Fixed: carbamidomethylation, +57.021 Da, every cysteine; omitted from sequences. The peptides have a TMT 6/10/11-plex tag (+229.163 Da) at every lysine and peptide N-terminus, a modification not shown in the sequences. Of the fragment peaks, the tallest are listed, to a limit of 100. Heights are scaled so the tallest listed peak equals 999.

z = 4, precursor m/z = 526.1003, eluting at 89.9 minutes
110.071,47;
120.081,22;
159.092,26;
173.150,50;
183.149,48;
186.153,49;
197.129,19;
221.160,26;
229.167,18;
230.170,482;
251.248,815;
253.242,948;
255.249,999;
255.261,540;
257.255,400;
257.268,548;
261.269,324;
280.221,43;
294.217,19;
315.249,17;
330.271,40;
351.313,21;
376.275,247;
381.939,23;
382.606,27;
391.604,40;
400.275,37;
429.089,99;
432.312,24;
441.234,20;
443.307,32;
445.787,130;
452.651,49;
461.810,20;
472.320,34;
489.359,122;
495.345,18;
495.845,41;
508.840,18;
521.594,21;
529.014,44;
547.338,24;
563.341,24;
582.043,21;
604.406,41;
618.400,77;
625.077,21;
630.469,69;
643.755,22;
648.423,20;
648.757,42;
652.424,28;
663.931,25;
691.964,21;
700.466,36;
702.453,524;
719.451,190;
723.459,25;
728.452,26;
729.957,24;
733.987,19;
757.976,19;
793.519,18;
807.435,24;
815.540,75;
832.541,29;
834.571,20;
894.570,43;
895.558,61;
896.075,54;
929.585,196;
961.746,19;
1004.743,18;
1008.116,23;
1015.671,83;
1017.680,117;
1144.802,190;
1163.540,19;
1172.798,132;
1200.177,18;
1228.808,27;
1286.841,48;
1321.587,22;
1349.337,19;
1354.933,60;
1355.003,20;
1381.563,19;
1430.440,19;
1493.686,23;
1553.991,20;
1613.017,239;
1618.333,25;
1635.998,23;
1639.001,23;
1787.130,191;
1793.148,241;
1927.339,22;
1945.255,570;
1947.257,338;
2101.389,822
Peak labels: 702.453 b2; 230.170 intact tag; 376.275 y1; 1613.017 b8; 929.585 y6; 719.451 y4; 1144.802 a4; 1172.798 b4; 489.359 y2; 618.400 y3; 815.540 b3; 1286.841 y7; 391.604 b4³⁺; 700.466 y8²⁺; 832.541 y5; 691.964 b6²⁺; 521.594 p-H2O⁴⁺; 294.217 b1²⁺; 757.976 y9²⁺; 733.987 b7-NH3²⁺
Likeliest peptide: KDIKPITEIK
Posterior probability: 99%
Mods: only the fixed ones; Monoisotopic mass: 2100.3694 Da; Precursor error: +1.3 ppm; Bonds covered: 9 of 9; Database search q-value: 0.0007; Protein match: Fatty acid-binding protein, liver-type (A0A3Q2GN34); Residues: 33-42; Observed mass: 2100.372 Da; Peptide ends: one end was not made by the enzyme; Stretches of unproven order: none

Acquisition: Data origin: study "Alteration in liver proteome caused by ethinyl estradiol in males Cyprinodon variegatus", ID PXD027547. This sample is of Cyprinodon variegatus origin. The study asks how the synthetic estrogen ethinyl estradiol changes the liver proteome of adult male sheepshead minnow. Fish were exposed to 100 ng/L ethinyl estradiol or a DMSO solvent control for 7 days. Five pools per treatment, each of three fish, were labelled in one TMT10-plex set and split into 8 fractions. Recorded for this sample: run type: fraction series; material: liver; sex: male; TMT mix: 5 ethinyl estradiol 100 ng/L pools and 5 solvent control (DMSO) pools; time: 7 days exposure. Digestion: trypsin. The experiment used LTQ Orbitrap Elite as its mass spectrometer.